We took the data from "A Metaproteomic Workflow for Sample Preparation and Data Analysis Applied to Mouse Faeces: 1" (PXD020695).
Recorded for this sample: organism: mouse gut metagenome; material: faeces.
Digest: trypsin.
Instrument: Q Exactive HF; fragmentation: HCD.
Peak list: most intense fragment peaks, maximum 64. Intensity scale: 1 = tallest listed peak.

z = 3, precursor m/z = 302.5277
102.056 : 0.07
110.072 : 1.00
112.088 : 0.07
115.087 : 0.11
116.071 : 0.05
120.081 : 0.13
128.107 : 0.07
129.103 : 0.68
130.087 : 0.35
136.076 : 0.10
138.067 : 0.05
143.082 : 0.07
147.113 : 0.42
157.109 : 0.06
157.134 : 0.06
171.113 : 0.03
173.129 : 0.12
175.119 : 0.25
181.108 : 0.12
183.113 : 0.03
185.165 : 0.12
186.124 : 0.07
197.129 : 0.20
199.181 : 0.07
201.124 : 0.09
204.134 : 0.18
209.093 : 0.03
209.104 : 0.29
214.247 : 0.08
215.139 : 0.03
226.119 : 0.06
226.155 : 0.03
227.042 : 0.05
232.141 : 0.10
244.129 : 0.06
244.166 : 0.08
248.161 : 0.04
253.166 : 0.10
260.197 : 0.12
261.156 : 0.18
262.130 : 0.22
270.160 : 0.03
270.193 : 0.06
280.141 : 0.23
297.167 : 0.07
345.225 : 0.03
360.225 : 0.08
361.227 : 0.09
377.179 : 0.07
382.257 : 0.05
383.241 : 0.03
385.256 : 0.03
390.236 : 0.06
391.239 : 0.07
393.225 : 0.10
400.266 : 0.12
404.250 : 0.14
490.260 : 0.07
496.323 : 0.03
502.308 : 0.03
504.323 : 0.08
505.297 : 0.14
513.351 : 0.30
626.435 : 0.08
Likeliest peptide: HAALIRPK, 99%
Modified residues: none
Chemical formula: C41H72N14O9
Precursor mass error: +0.7 ppm
Cleavages seen: 6 of 7
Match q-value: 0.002
Residues the ladder does not order: H1-A2
Peak assignments:
110.072 → immonium H
112.088 → immonium R-NH3
115.087 → int AA-CO
129.103 → y1-H2O
130.087 → y1-NH3
143.082 → int AA
147.113 → y1
181.108 → a2
209.104 → b2
226.155 → y2-H2O
244.166 → y2
262.130 → b3-H2O
270.193 → int IR
280.141 → b3
382.257 → y3-H2O
383.241 → y3-NH3
393.225 → b4
400.266 → y3
496.323 → y4-NH3
513.351 → y4
626.435 → y5